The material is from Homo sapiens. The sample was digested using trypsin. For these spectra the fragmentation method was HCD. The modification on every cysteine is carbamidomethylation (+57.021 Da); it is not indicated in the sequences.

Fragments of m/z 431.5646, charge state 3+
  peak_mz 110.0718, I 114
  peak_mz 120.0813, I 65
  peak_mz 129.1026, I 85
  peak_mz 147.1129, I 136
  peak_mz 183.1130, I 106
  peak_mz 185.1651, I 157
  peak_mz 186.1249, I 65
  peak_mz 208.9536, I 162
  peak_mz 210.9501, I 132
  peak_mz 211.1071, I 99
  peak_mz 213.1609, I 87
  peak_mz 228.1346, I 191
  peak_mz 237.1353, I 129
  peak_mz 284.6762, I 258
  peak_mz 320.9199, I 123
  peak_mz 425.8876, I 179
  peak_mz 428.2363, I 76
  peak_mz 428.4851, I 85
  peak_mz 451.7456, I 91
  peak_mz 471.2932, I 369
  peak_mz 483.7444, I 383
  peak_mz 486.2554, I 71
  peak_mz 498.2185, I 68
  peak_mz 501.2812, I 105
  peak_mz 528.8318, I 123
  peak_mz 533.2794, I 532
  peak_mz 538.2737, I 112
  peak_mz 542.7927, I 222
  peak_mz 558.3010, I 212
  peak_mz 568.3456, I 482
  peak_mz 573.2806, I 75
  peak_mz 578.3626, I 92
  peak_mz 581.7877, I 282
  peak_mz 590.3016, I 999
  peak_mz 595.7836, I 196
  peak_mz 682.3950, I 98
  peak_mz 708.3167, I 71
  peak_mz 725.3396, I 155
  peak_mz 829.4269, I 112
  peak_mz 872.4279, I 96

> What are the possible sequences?
LNVHM[Oxidation]NPPQVK
ID confidence: 99%

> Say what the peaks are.
110.07: immonium H | 129.10: y(1)-H2O+ | 147.11: y(1)+ | 211.11: b(2)-NH3+ | 228.13: b(2)+ | 237.14: int(VH) | 284.68: y(5)++ | 425.89: p-NH3+++ | 451.75: y(8)-CH4SO++ | 471.29: y(4)+ | 483.74: y(8)++ | 501.28: y(9)-CH4SO++ | 533.28: y(9)++ | 558.30: y(10)-CH4SO++ | 568.35: y(5)+ | 581.79: y(10)-NH3++ | 590.30: y(10)++ | 682.40: y(6)+ | 708.32: b(6)-NH3+ | 725.34: b(6)+ | 829.43: y(7)+

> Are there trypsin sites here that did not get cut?
No site was missed.

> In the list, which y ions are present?
y1, y4, y5, y6, y7, y8, y9 and y10.